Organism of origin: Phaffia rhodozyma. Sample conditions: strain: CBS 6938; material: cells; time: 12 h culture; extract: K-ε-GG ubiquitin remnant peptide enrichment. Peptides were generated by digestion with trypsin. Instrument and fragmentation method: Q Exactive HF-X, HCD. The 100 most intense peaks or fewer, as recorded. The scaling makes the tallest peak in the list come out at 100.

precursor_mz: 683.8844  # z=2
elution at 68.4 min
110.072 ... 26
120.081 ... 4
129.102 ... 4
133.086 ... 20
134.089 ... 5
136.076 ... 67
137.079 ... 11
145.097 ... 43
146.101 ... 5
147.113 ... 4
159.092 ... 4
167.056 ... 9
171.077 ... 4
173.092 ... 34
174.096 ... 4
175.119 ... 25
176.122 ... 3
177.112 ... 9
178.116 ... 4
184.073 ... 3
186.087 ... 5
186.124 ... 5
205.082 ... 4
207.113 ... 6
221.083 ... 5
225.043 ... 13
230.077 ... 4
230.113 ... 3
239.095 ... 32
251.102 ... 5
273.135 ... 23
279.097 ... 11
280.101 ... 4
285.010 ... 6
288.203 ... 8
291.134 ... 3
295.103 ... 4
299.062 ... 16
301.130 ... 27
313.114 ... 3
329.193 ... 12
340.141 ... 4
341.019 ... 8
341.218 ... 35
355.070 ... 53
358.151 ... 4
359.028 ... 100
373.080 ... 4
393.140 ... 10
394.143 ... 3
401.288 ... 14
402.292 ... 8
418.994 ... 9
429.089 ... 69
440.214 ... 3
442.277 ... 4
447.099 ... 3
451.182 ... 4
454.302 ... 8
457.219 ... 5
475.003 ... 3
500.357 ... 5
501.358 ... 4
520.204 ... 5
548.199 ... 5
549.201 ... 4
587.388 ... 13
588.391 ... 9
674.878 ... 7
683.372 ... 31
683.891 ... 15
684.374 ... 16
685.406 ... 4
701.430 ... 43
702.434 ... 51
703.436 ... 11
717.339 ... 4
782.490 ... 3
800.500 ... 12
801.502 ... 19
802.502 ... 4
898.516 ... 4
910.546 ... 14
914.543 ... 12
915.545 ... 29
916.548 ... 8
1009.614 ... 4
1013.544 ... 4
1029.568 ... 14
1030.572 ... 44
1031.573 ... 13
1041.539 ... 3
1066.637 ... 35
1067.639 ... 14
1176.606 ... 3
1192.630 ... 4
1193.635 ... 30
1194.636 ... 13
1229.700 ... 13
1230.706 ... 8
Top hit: HYGVGANLLLPGR
Conf.: firm, 99%
Not ruled out: n/a
PTMs: none
Calculated mass: 1365.7517 Da
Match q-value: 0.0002
From protein: Allantoicase (A0A0F7SUX7)
Protein positions: 211-223
Assigned peaks: 175.119 [y1] | 329.193 [y3] | 442.277 [y4] | 782.490 [y7] | 910.546 [y9] | 1009.614 [y10] | 1066.637 [y11] | 1229.700 [y12] | 301.130 [b2] | 358.151 [b3] | 457.219 [b4] | 340.141 [b3-H2O] | 273.135 [a2] | 674.878 [p-H2O 2+] | 341.218 [int(NLL)] | 454.302 [int(NLLL)] | 110.072 [immonium H] | 136.076 [immonium Y] | 137.079 [immonium Y iso1] | 176.122 [y1 iso1] | 1067.639 [y11 iso1] | 1230.706 [y12 iso1]
Likely co-fragmented peptide: TAYDNVNSVLIR, charge 2, m/z 682.86; its peaks: 173.092 [b2] | 288.203 [y2] | 401.288 [y3] | 451.182 [b4] | 500.357 [y4] | 587.388 [y5] | 701.430 [y6] | 800.500 [y7] | 914.543 [y8] | 1029.568 [y9] | 1192.630 [y10]